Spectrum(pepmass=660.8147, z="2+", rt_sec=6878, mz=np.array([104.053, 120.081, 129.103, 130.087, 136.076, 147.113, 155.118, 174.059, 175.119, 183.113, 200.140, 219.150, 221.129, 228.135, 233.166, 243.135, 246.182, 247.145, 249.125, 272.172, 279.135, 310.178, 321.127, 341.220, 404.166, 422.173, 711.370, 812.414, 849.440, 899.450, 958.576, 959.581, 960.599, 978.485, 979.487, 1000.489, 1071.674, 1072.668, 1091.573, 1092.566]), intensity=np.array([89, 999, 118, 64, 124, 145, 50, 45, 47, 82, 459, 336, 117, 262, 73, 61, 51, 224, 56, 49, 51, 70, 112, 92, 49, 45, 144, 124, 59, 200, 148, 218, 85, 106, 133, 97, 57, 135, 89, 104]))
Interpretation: [Acetyl]-MFTSTGSSGLYK [99%]
Modified residues: acetylation on the N-terminus | Monoisotopic mass: 1319.6068 Da | Share of listed intensity explained: 47% | Bonds covered: 7 of 11 | Protein's organism: Mus musculus | Neutral mass: 1319.615 Da | Order not shown by the fragments: G6-L10
Interpreted peaks: 104.053 -> imm M; 120.081 -> imm F; 129.103 -> y1-H2O; 130.087 -> y1-NH3; 136.076 -> imm Y; 147.113 -> y1; 174.059 -> b1; 221.129 -> internal FT-CO; 249.125 -> internal FT; 310.178 -> y2; 321.127 -> b2; 404.166 -> b3-H2O; 422.173 -> b3; 711.370 -> y7; 812.414 -> y8; 899.450 -> y9; 1000.489 -> y10

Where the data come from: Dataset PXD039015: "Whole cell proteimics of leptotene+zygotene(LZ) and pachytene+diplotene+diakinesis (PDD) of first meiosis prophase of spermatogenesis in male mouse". The sample is from Mus musculus. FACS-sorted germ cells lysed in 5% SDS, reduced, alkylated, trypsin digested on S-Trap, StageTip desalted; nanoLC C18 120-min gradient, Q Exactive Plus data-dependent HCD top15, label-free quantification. For digestion, trypsin was used. Instrument: Q Exactive Plus (fragmentation by HCD).